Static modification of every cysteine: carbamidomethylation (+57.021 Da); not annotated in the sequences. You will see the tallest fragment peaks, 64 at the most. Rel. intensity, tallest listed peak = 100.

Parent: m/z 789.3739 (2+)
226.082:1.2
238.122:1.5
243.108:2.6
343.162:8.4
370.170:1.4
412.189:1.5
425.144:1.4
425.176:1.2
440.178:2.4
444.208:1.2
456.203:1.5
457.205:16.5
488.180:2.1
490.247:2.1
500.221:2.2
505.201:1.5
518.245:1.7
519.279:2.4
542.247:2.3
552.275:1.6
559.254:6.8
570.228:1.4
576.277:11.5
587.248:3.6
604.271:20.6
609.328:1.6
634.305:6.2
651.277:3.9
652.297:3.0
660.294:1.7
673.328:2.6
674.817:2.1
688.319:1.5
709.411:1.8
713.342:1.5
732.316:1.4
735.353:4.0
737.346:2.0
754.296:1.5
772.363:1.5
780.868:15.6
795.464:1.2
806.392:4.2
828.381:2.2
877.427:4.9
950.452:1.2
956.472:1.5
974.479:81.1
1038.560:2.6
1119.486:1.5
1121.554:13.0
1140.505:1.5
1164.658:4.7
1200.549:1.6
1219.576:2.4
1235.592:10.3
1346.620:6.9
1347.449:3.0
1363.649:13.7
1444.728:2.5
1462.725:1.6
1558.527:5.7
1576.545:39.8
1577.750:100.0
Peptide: DVQNFPAATDEKDK
Conf.: very strong, 99%
PTMs: none | Chemical formula: C67H104N18O26 | Error: -2.3 ppm | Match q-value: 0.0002 | Taxon: Homo sapiens | Neutral mass: 1576.733 Da | Stretches of unproven order: E11-K14
Peak assignments:
226.082:1.2 "unknown"
238.122:1.5 "unknown"
243.108:2.6 "int QN"
343.162:8.4 "b3"
370.170:1.4 "unknown"
412.189:1.5 "unknown"
425.144:1.4 "unknown"
425.176:1.2 "unknown"
440.178:2.4 "b4-NH3"
444.208:1.2 "unknown"
456.203:1.5 "unknown"
457.205:16.5 "b4"
488.180:2.1 "unknown"
490.247:2.1 "unknown"
500.221:2.2 "unknown"
505.201:1.5 "unknown"
518.245:1.7 "unknown"
519.279:2.4 "y4"
542.247:2.3 "unknown"
552.275:1.6 "y10-H2O^2+"
559.254:6.8 "unknown"
570.228:1.4 "unknown"
576.277:11.5 "a5"
587.248:3.6 "b5-NH3"
604.271:20.6 "b5"
609.328:1.6 "unknown"
634.305:6.2 "y5"
651.277:3.9 "unknown"
652.297:3.0 "unknown"
660.294:1.7 "unknown"
673.328:2.6 "y12-H2O^2+"
674.817:2.1 "unknown"
688.319:1.5 "unknown"
709.411:1.8 "unknown"
713.342:1.5 "unknown"
732.316:1.4 "unknown"
735.353:4.0 "y6"
737.346:2.0 "unknown"
754.296:1.5 "unknown"
772.363:1.5 "b7"
780.868:15.6 "precursor-NH3^2+"
795.464:1.2 "unknown"
806.392:4.2 "y7"
828.381:2.2 "unknown"
877.427:4.9 "y8"
950.452:1.2 "unknown"
956.472:1.5 "y9-H2O"
974.479:81.1 "y9"
1038.560:2.6 "unknown"
1119.486:1.5 "unknown"
1121.554:13.0 "y10"
1140.505:1.5 "unknown"
1164.658:4.7 "unknown"
1200.549:1.6 "unknown"
1219.576:2.4 "unknown"
1235.592:10.3 "y11"
1346.620:6.9 "y12-NH3"
1347.449:3.0 "unknown"
1363.649:13.7 "y12"
1444.728:2.5 "unknown"
1462.725:1.6 "y13"
1558.527:5.7 "unknown"
1576.545:39.8 "unknown"
1577.750:100.0 "precursor"

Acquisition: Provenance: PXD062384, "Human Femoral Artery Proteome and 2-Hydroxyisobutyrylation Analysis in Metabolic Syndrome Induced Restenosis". Species: Homo sapiens. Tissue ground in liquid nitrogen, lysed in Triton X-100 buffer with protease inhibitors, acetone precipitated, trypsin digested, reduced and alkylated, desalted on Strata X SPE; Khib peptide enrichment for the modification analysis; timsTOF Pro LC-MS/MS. Protein cleavage by trypsin. Mass spectrometer used: timsTOF Pro. The peak lists were processed by MaxQuant, which moves fragments of known charge to their 1+ m/z.